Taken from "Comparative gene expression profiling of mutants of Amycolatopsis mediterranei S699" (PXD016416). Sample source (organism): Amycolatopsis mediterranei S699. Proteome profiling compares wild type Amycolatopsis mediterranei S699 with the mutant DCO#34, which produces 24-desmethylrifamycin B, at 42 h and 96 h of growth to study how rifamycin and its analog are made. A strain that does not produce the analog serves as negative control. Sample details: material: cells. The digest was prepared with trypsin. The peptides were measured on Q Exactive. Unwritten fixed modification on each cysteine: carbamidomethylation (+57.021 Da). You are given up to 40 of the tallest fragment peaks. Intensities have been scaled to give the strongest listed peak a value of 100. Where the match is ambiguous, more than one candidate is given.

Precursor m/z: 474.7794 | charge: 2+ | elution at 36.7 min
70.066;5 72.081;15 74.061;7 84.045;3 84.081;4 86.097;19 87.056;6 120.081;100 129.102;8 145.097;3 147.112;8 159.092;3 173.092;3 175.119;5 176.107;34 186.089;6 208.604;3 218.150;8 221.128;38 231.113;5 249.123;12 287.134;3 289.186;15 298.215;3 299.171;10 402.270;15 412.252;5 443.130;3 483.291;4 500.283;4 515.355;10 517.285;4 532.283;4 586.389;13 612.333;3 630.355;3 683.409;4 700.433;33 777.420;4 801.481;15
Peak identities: [(74.061, "imm. T"), (84.081, "imm. K-17"), (86.097, "imm. L/I"), (87.056, "imm. N"), (120.081, "imm. F"), (129.102, "y1-18"), (147.112, "y1"), (186.089, "internal NA"), (218.150, "y2"), (221.128, "a2"), (231.113, "b2-18"), (249.123, "b2"), (287.134, "internal TNA"), (289.186, "y3"), (299.171, "internal NAL"), (402.270, "y4"), (412.252, "internal NALL"), (515.355, "y5"), (586.389, "y6"), (683.409, "y7-17"), (700.433, "y7"), (801.481, "y8")]
Peptide candidates: {"FTNALLAAK": 0.99}
Theoretical neutral mass: 947.5440 Da; Organism: Amycolatopsis mediterranei; Precursor neutral mass: 947.544 Da; Order not fixed by the main ion series: none